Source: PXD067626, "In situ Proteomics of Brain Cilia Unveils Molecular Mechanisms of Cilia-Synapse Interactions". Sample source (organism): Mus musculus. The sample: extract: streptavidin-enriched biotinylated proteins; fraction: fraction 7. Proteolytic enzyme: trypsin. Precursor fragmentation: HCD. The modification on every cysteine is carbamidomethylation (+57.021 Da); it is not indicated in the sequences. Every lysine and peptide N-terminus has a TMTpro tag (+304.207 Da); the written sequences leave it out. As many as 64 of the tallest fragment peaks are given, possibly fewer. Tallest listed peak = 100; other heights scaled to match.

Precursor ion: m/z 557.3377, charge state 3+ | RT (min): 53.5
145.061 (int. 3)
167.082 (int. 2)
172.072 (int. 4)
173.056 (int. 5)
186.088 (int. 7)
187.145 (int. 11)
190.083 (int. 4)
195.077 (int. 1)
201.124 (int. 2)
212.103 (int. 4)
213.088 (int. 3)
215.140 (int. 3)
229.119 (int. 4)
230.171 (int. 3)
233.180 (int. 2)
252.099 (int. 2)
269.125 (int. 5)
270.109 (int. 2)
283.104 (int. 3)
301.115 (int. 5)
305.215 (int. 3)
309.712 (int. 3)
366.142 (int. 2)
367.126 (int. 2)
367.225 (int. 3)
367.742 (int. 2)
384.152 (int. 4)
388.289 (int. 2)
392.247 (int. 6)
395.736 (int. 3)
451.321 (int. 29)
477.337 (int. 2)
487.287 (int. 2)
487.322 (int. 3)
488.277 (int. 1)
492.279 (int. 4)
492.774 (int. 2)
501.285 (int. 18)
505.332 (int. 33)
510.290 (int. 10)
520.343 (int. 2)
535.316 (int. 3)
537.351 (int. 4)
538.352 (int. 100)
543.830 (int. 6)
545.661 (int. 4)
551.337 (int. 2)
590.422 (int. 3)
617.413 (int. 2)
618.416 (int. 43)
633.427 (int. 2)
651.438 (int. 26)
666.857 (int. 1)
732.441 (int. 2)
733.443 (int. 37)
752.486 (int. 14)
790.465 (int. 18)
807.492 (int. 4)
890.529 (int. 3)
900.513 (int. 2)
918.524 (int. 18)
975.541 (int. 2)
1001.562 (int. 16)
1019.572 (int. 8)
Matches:
  SLIDGQTLSK (0.99)
PTMs: only the fixed ones | Formula: C61[13C]14H130N14[15N]4O23 | Error: +0.3 ppm | Intensity explained: 77% | Backbone bonds with an ion: 9 of 9 | Protein match: Long-chain-fatty-acid--CoA ligase ACSBG1 (Acsbg1, Q99PU5) | Position in protein: 42-51
What each peak is: 145.061 [int DG-CO], 173.056 [int DG], 186.088 [int GQ], 187.145 [int TL-CO], 201.124 [int LS], 215.140 [int TL], 229.119 [int ID], 301.115 [int DGQ], 305.215 [intact tag], 367.742 [y4-H2O++], 392.247 [b1], 451.321 [y1], 477.337 [a2], 487.322 [b2-H2O], 505.332 [b2], 520.343 [y2-H2O], 538.352 [y2], 551.337 [precursor-H2O+++], 590.422 [a3], 618.416 [b3], 633.427 [y3-H2O], 651.438 [y3], 733.443 [b4], 752.486 [y4], 790.465 [b5], 890.529 [a6], 900.513 [b6-H2O], 918.524 [b6], 1001.562 [b7-H2O], 1019.572 [b7]